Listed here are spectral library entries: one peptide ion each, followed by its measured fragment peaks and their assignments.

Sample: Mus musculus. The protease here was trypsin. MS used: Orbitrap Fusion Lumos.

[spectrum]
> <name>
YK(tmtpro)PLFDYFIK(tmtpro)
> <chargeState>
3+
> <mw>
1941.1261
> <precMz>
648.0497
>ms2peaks
451.319 999 [y(1)]
461.303 640
596.371 605 [b(2)]
564.403 501 [y(2)]
305.214 492 [whole tag]
702.376 487
388.287 417
136.075 392 [imm Y]
183.149 388
120.080 377 [imm F]
1139.674 365
211.144 288
539.314 271
473.238 261 [internal-PLFD]
230.170 261
711.471 260 [y(3)]
1295.795 195
674.382 180
227.102 169
1294.695 145
452.281 131
621.323 131
323.224 125
356.145 118
406.261 108
874.533 100 [y(4)]
698.418 97
989.560 96 [y(5)]
110.071 95
928.471 94
392.246 93
579.344 91 [b(2)-NH3]
283.144 85
551.350 83
598.387 83
745.455 82
358.212 78 [internal-PLF]
620.320 75
418.297 73
743.442 72
Match confidence: very strong, 99%

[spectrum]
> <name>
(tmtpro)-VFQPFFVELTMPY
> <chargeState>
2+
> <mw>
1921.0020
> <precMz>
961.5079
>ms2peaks
679.408 999 [b(3)]
923.528 346 [b(5)]
279.133 251 [y(2)]
551.350 184 [b(2)]
404.282 165 [b(1)]
776.461 155 [b(4)]
1070.596 153 [b(6)]
217.133 143 [internal-PF-CO]
120.080 132 [imm F]
895.534 124 [a(5)]
568.377 93
302.116 92
245.128 65 [internal-PF]
1042.601 61 [a(6)]
392.196 60 [internal-PFF]
451.319 59
651.414 56 [a(3)]
225.123 49
136.075 47 [imm Y]
376.287 45 [a(1)]
308.160 44
305.214 43 [whole tag]
229.118 40 [internal-VE]
1169.665 39 [b(7)]
326.170 38
564.247 35
1298.706 34 [b(8)]
181.587 34
230.170 32
219.149 31 [internal-FV-CO]
374.171 29
580.360 29
465.180 29
197.128 25 [internal-LT-H2O]
364.201 23
247.143 22 [internal-FV]
159.112 22
491.265 17 [internal-PFFV]
215.138 17 [internal-LT]
201.123 17 [internal-VE-CO]
Match confidence: very strong, 99%

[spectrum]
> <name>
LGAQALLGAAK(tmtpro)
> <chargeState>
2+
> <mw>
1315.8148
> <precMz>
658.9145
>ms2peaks
650.414 999 [y(4)]
451.319 703 [y(1)]
522.356 510 [y(2)]
560.267 467
230.170 356
257.124 346 [internal-GAQ]
305.214 316 [whole tag]
328.161 303 [internal-GAQA]
200.102 277 [internal-GAA]
313.186 275 [internal-QAL]
396.224 274
764.501 239
593.393 236 [y(3)]
559.265 234
441.245 231 [b(5)]
110.071 207
242.149 204 [b(3)]
763.498 203 [y(5)]
438.271 191
353.181 187 [b(4)-NH3]
466.266 173
171.112 173 [b(2)]
323.224 172
175.118 170
509.307 154
325.186 149
370.208 137 [b(4)]
136.075 131
259.176 127
296.160 126
271.140 114 [internal-AQA]
288.202 113
413.250 106 [a(5)]
243.133 105
877.585 101
120.080 100
409.243 99
185.128 98
197.128 97
424.218 91 [b(5)-NH3]
Match confidence: very strong, 99%

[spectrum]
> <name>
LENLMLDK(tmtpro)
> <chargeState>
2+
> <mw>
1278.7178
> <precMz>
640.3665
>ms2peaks
451.319 999 [y(1)]
357.176 881 [b(3)]
566.346 821 [y(2)]
243.133 733 [b(2)]
679.430 693 [y(3)]
810.469 479 [y(4)]
230.170 459
110.071 456
305.214 452 [whole tag]
1082.595 417
200.139 415 [internal-NL-CO]
215.139 365 [a(2)]
244.092 250 [internal-EN]
1261.699 237
976.522 236
1152.629 227
323.224 220
175.119 210
136.075 210
388.287 202
395.192 195
228.134 192 [internal-NL]
1123.625 188
442.265 160 [a(4)]
792.367 145
470.260 141 [b(4)]
359.174 141 [internal-NLM]
339.166 138 [b(3)-H2O]
217.136 134 [internal-LM-CO]
508.276 130
120.080 122
1073.574 116
226.082 115 [internal-EN-H2O]
404.282 106
508.340 103
420.241 96
721.330 95
245.130 92 [internal-LM]
183.112 89
232.176 86
Match confidence: very strong, 99%

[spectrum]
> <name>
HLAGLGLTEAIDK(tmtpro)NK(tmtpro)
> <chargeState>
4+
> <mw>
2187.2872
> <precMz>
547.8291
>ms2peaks
1093.679 999
938.558 740
451.319 595 [y(1)]
110.071 504 [imm H]
1112.691 502 [y(4)]
305.214 453 [whole tag]
745.435 439 [b(8)-H2O]
323.225 313
251.150 303 [b(2)]
662.397 293 [b(7)]
388.287 288
1225.775 285 [y(5)]
937.556 280
565.362 272 [y(2)]
997.664 251 [y(3)]
492.292 229 [b(5)]
223.155 226 [a(2)]
230.170 224
874.479 214 [b(9)-H2O]
538.351 205
1296.813 205 [y(6)]
434.257 203
581.325 187
935.544 174
175.119 159
361.237 153
634.403 152 [a(7)]
231.097 151 [internal-TE]
934.546 144
892.487 138 [b(9)]
963.527 134 [b(10)]
958.572 133
404.282 130
952.557 126
304.177 121 [b(3)-H2O]
418.298 116
1141.689 108
763.445 104 [b(8)]
521.318 101
1365.792 97
Match confidence: very strong, 99%